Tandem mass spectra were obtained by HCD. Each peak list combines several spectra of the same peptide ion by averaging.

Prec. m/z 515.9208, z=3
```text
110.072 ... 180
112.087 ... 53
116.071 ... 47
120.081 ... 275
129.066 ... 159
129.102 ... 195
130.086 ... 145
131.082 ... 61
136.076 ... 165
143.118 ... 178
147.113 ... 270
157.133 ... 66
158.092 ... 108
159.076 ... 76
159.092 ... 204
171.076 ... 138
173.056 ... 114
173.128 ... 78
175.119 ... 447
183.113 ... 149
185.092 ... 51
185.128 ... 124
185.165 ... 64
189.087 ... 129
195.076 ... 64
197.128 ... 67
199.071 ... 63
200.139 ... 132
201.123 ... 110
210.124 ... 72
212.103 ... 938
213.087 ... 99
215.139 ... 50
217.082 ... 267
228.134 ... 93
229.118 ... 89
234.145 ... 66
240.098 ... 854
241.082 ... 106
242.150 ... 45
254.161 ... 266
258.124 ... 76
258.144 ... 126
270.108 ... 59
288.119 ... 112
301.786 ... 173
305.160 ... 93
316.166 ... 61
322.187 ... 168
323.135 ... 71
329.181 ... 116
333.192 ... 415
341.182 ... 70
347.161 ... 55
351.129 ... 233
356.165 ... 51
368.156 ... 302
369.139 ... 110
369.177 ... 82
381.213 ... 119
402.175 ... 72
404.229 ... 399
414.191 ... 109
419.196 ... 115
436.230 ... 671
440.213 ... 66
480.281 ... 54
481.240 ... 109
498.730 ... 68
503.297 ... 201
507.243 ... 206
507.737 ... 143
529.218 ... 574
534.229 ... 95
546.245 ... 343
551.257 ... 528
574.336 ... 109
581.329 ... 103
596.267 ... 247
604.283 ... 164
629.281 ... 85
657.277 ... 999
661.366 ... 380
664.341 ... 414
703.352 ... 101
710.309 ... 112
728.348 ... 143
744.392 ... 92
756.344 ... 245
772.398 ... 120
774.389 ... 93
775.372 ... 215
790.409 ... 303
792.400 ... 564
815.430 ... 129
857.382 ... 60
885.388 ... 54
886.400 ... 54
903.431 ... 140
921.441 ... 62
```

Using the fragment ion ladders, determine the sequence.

Taking the precursor at m/z 515.9208 with its charge of 3+, we get a neutral mass of 1544.741 Da.

y-ion series, C-terminus onward, starting at 19.018 (water plus a proton):
y1 147.113: +128.095 = K
y2 333.192: +186.079 = W
y3 404.229: +71.037 = A
y4 503.297: +99.068 = V
y5 574.336: +71.039 = A
y6 661.366: +87.030 = S
y7 790.409: +129.043 = E
Last y ion to MH+: 755.34 = residues left unassigned

Beginning at a proton (1.007), read the b ions from the N-terminus:
b2 254.161: +253.154 = perhaps P + R (order unknown)
b? 414.191: +160.030 = perhaps C + G (order unknown)
b? 529.218: +115.027 = D
b? 657.277: +128.059 = Q
b? 756.344: +99.067 = V
b? 885.388: +129.044 = E

These steps get as far as [253.154][160.030]DQVESAVAWK, leaving the gaps open.

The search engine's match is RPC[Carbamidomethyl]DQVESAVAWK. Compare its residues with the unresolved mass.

Gap 253.154 -> RP (253.154)
Gap 160.030 -> C[Carbamidomethyl] (160.031)
Its calculated mass is 1544.741 Da, and the precursor gives 1544.741.

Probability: 99%
Peak labels: 147.113 -> y1, 333.192 -> y2, 404.229 -> y3, 503.297 -> y4, 574.336 -> y5, 661.366 -> y6, 790.409 -> y7, 254.161 -> b2, 414.191 -> b3, 529.218 -> b4, 657.277 -> b5, 756.344 -> b6, 885.388 -> b7, 129.102 -> y1-H2O, 130.086 -> y1-NH3, 316.166 -> y2-NH3, 772.398 -> y7-H2O, 629.281 -> a5, 728.348 -> a6, 857.382 -> a7, 242.150 -> AVA internal, 258.144 -> SAV internal, 270.108 -> ESA-H2O internal, 288.119 -> ESA internal, 329.181 -> SAVA internal, 112.087 -> imm(R-NH3), 159.092 -> imm(W), 886.400 -> b7 isotope